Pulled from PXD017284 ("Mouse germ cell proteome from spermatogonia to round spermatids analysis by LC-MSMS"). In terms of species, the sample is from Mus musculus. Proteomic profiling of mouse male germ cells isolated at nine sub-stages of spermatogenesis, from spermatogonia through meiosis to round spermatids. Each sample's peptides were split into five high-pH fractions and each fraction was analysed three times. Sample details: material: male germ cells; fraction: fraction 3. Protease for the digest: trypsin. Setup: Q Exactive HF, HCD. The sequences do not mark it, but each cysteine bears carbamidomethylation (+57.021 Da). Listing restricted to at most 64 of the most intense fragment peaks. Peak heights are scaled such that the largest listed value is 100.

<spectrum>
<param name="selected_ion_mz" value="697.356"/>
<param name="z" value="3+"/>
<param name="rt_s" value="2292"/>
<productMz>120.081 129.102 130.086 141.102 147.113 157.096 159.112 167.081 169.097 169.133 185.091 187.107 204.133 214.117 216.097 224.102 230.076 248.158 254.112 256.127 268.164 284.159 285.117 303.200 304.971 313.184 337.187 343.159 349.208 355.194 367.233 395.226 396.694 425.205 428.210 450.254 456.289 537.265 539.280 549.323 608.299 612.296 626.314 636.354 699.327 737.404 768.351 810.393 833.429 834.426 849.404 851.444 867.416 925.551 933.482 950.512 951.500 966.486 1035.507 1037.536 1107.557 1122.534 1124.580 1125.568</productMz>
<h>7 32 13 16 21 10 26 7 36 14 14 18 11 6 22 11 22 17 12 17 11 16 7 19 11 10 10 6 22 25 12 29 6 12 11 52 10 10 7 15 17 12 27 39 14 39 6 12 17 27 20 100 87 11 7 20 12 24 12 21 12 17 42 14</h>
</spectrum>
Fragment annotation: [(851.444, "y8"), (867.416, "b10"), (450.254, "y4"), (1124.580, "y11"), (636.354, "y6"), (737.404, "y7"), (169.097, "b2"), (129.102, "y1-H2O"), (834.426, "y8-NH3"), (626.314, "b7"), (159.112, "VS-CO internal"), (355.194, "b4"), (966.486, "b11"), (349.208, "y3"), (216.097, "NT internal"), (1037.536, "y10"), (147.113, "y1"), (950.512, "y9"), (849.404, "b10-H2O"), (187.107, "VS internal"), (833.429, "y8-H2O"), (608.299, "b7-H2O"), (1122.534, "b13-H2O"), (248.158, "y2"), (141.102, "a2"), (284.159, "PVS internal"), (549.323, "y5"), (185.091, "SP internal"), (130.086, "y1-NH3"), (1107.557, "y11-NH3"), (810.393, "b9"), (1035.507, "b12-H2O"), (428.210, "PSGVS internal"), (268.164, "b3"), (157.096, "GV internal"), (337.187, "b4-H2O"), (933.482, "y9-NH3"), (167.081, "SP-H2O internal"), (539.280, "b6"), (214.117, "VN internal")]
Suggested sequence: APVSPSSPSGVSSVNTSVTTTK, probability 98%
Mods: none
Chemical formula: C87H148N24O35
Calculated monoisotopic mass: 2089.0539 Da
Matched intensity: 76%
Bonds covered: 18 of 21
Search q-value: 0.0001
Residues the ladder does not order: A1-P2, P5-S6, P8-S9